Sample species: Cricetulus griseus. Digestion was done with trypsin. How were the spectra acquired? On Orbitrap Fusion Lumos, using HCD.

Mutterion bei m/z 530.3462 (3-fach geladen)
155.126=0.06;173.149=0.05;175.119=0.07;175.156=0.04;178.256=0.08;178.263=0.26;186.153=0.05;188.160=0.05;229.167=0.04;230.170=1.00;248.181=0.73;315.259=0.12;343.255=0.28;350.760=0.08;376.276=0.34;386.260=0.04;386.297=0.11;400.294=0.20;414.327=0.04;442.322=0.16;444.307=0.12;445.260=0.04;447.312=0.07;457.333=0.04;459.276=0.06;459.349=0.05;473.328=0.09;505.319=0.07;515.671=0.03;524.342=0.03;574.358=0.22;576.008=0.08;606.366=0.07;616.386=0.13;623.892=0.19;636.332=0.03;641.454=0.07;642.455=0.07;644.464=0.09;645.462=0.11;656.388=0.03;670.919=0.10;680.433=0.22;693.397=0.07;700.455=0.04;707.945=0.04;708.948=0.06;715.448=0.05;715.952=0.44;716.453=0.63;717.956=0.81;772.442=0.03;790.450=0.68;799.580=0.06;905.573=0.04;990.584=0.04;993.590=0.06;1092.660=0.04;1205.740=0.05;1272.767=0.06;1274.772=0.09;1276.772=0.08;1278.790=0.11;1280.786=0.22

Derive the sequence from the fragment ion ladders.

The precursor m/z of 530.3462 at charge 3+ translates to a neutral mass of 1588.017 Da.

From a start of water plus a proton (19.018), the y ions read from the C-terminal end:
y1 376.276: +357.258 = K(+229.16)
y2 505.319: +129.043 = E
y3 606.366: +101.047 = T
y4 693.397: +87.031 = S
y5 790.450: +97.053 = P
Last y ion to whole peptide (MH+): 798.57 = a gap that this step does not resolve

b fragments, read from the N-terminus, starting with one proton (1.007):
b1 343.255: +342.248 = L/I with the terminal +229.16
b2 442.322: +99.067 = V
b3 799.580: +357.258 = K(+229.16)

So the match is [+229.1629]-LVK[+229.1629]PSTEK[+229.1629], and its mass works out to 1588.017 Da. The steps do not tell L from I, so the letters chosen there are not shown by the ladders.

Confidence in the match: near certain
Assigned peaks:
| m/z | ion |
|---|---|
| 230.170 | cleaved tag |
| 315.259 | a1 |
| 343.255 | b1 |
| 376.276 | y1 |
| 400.294 | b3 2+ |
| 414.327 | a2 |
| 442.322 | b2 |
| 505.319 | y2 |
| 524.342 | prec-H2O 3+ |
| 574.358 | y6 2+ |
| 606.366 | y3 |
| 623.892 | y7 2+ |
| 693.397 | y4 |
| 772.442 | y5-H2O |
| 790.450 | y5 |
| 799.580 | b3 |